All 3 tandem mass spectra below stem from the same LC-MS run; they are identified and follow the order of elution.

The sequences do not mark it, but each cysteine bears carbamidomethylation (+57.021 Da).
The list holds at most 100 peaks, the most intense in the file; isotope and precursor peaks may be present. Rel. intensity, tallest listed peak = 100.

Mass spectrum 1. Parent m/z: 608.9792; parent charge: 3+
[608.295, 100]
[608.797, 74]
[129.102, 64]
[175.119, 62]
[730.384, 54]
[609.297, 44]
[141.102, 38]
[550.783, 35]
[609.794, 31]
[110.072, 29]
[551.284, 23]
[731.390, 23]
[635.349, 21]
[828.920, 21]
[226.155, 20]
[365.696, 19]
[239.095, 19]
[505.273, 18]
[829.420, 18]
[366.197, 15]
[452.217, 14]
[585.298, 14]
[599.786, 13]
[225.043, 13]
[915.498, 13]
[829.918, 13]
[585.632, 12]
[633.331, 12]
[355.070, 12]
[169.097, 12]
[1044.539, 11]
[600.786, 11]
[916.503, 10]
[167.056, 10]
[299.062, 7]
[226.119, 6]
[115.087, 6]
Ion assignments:
- 175.119: y1 +R
- 505.273: y5
- 633.331: y6 +Q
- 730.384: y7 +P
- 365.696: y7++
- 915.498: y9 +GK
- 1044.539: y10 +E
- 635.349: y12++ +PK
- 828.920: y16++
- 585.298: y17+++ +P
- 169.097: b2 +AP
- 141.102: a2
- 226.119: internal PQ
- 226.155: internal PK
- 366.197: y7++ isotope
- 585.632: y17+++ isotope
- 731.390: y7 isotope
- 829.420: y16++ isotope
- 829.918: y16++ 2nd isotope
- 916.503: y9 isotope
Match: APSGENPKEGKPQAGTTR (0.90)
Modifications: none | Observed mass: 1823.916 Da

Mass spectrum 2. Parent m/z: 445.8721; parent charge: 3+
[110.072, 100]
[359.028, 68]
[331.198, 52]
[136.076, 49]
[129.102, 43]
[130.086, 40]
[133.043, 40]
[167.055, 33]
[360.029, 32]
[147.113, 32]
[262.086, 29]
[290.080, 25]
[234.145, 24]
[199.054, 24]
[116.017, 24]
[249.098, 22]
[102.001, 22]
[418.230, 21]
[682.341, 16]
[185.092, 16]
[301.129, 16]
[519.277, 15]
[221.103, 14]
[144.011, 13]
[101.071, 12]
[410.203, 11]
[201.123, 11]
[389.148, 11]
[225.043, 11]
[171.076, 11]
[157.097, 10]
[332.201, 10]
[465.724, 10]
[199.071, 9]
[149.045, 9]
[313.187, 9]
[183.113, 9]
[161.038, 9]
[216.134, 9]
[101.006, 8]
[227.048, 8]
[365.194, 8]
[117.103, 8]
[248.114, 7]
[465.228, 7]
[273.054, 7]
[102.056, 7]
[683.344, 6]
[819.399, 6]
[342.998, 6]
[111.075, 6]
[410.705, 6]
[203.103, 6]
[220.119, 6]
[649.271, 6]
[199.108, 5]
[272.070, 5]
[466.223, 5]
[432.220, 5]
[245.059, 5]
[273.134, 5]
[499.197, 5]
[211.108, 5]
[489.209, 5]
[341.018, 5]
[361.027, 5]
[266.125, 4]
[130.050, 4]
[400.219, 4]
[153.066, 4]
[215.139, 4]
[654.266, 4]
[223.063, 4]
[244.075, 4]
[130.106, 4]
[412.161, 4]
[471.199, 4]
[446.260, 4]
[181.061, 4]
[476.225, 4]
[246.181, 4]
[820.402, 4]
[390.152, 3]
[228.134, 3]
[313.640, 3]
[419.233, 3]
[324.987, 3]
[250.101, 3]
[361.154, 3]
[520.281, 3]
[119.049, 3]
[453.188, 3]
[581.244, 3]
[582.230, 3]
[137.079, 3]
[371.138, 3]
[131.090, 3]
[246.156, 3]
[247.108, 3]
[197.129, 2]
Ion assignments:
- 147.113: y1 +K
- 234.145: y2 +S
- 331.198: y3 +P
- 418.230: y4 +S
- 519.277: y5 +T
- 682.341: y6 +Y
- 819.399: y7 +H
- 410.203: y7++
- 290.080: b2 +CE
- 389.148: b3 +V
- 654.266: b5 +QH
- 129.102: y1-H2O
- 130.086: y1-NH3
- 216.134: y2-H2O
- 313.187: y3-H2O
- 157.097: y3-H2O++
- 400.219: y4-H2O
- 465.228: y8-H2O++
- 465.724: y8-NH3++
- 272.070: b2-H2O
- 371.138: b3-H2O
- 499.197: b4-H2O
- 133.043: a1
- 262.086: a2
- 361.154: a3
- 185.092: internal SP
- 228.134: internal VQ
- 266.125: internal QH
- 273.134: internal HY-CO
- 301.129: internal HY
- 365.194: internal VQH
- 489.209: internal HYTS
- 101.071: immonium Q
- 102.056: immonium E
- 110.072: immonium H
- 136.076: immonium Y
- 111.075: immonium H isotope
- 130.106: y1-H2O isotope
- 131.090: y1-NH3 isotope
- 137.079: immonium Y isotope
- 332.201: y3 isotope
- 390.152: b3 isotope
- 410.705: y7++ isotope
- 419.233: y4 isotope
- 466.223: y8-NH3++ isotope
- 520.281: y5 isotope
- 683.344: y6 isotope
- 820.402: y7 isotope
Match: CEVQHYTSPSK (0.99)
Modifications: only the fixed ones | Observed mass: 1334.594 Da

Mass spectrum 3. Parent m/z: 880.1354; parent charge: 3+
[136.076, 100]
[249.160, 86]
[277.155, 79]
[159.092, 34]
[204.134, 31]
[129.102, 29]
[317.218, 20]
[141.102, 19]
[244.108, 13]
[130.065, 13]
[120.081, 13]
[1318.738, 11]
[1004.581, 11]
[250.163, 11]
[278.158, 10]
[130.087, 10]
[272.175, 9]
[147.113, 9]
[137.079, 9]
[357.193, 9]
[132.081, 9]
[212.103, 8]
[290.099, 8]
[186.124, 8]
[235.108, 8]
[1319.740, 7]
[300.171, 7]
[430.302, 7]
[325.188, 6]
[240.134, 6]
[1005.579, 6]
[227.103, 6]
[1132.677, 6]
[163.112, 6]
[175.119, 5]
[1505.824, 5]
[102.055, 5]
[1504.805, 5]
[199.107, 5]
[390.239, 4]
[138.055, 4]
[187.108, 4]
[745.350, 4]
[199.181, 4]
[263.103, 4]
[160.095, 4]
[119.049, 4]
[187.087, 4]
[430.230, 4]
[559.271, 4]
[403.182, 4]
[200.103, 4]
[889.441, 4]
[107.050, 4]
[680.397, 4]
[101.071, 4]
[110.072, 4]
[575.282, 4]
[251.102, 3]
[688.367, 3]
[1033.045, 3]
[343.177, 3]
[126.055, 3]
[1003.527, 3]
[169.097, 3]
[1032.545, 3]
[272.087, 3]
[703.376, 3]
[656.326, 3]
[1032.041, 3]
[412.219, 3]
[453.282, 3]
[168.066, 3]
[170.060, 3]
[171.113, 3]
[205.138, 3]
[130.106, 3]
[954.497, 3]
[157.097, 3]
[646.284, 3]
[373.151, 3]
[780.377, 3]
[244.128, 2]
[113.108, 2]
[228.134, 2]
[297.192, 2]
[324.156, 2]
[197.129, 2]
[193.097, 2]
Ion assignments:
- 147.113: y1 +K
- 204.134: y2 +G
- 317.218: y3 +I
- 430.302: y4 +I
- 680.397: y6 +SY
- 1004.581: y9 +PNI
- 1132.677: y10 +K
- 1318.738: y12 +GE
- 1504.805: y13 +W
- 1003.527: y18++
- 1032.041: y19++ +G
- 277.155: b2 +YL
- 390.239: b3 +I
- 129.102: y1-H2O
- 130.087: y1-NH3
- 186.124: y2-H2O
- 187.108: y2-NH3
- 249.160: a2
- 157.097: internal GV
- 171.113: internal IG
- 212.103: internal PN
- 228.134: internal NI
- 244.108: internal WG
- 244.128: internal GVS
- 251.102: internal SY
- 272.087: internal SSD-H2O
- 272.175: internal IW-CO
- 290.099: internal SSD
- 300.171: internal IW
- 325.188: internal PNI
- 343.177: internal WGV
- 357.193: internal IWG
- 373.151: internal WGE
- 403.182: internal SSDL
- 412.219: internal GEKP
- 453.282: internal KPNI
- 575.282: internal PNISY
- 688.367: internal PNISYI
- 102.055: immonium E
- 136.076: immonium Y
- 159.092: immonium W
- 130.106: y1-H2O isotope
- 137.079: immonium Y isotope
- 160.095: immonium W isotope
- 205.138: y2 isotope
- 250.163: a2 isotope
- 278.158: b2 isotope
- 1005.579: y9 isotope
- 1032.545: y19++ isotope
- 1033.045: y19++ 2nd isotope
- 1319.740: y12 isotope
Match: YLIWGVSSDLWGEKPNISYIIGK (0.99)
Modifications: none | Observed mass: 2637.384 Da

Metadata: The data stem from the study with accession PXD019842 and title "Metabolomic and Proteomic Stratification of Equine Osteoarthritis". The sample was sourced from Equus caballus. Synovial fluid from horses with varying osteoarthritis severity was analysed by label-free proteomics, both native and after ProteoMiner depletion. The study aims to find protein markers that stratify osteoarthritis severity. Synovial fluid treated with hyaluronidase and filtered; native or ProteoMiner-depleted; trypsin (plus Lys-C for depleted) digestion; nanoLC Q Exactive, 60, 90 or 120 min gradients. The sample: material: synovial fluid; extract: native (no depletion). Peptides were produced with trypsin as the protease. Measurements were performed with Q Exactive as the instrument.